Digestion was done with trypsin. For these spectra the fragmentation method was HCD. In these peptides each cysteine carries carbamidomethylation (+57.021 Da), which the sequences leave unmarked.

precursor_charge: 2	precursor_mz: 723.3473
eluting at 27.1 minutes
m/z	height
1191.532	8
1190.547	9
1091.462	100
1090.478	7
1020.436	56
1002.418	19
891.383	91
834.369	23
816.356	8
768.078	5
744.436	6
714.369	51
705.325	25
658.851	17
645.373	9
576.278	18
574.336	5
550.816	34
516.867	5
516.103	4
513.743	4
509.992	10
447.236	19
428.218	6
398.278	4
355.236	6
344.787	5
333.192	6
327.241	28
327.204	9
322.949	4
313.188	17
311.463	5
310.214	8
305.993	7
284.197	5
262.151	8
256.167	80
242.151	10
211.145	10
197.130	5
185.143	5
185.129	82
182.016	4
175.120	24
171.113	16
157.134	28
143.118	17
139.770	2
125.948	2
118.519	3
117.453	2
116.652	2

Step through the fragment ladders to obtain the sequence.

The precursor's neutral mass is 1444.680 Da, given m/z 723.3473 and charge 2+.

Reading from the C-terminal end, the y series starts at water plus a proton (19.018):
y1 175.120: +156.102 = R
y2 262.151: +87.031 = S
y3 333.192: +71.041 = A
y4 447.236: +114.044 = N
y5 576.278: +129.042 = E
y6 705.325: +129.047 = E
y7 834.369: +129.044 = E
y8 891.383: +57.014 = G
y9 1020.436: +129.053 = a mass that would fit E
y10 1091.462: +71.026 = A
y11 1190.547: +99.085 = V
Beyond the last y ion, up to the whole peptide (MH+): 255.14 = a stretch of undetermined residues

b-ion series, N-terminus onward, starting at 1.007 (a proton):
b2 185.129: +184.122 = a mass that would fit A + L/I
b3 256.167: +71.038 = A
b4 355.236: +99.069 = V

These steps get as far as [gap 184.122]AVA[gap 129.053]GEEENASR, leaving the gaps open.

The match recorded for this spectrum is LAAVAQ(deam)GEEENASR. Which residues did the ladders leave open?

LA weighs 184.121, for the gap of 184.122.
Q(deam) weighs 129.043, for the gap of 129.053.
Whole peptide: calculated 1444.679 Da, measured 1444.680.

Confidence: almost certain, 99%
Ions assigned: y10 1091.462 | y8 891.383 | b2 185.129 | b3 256.167 | y9 1020.436 | a4 327.241 | a2 157.134 | y6 705.325 | y1 175.120 | y7 834.369 | y4 447.236 | y9-H2O 1002.418 | y5 576.278 | internal AV-CO 143.118 | internal AAVA 313.188 | internal AV 171.113 | internal AAV 242.151 | y11 1190.547 | y7-H2O 816.356 | y2 262.151 | b4 355.236 | y3 333.192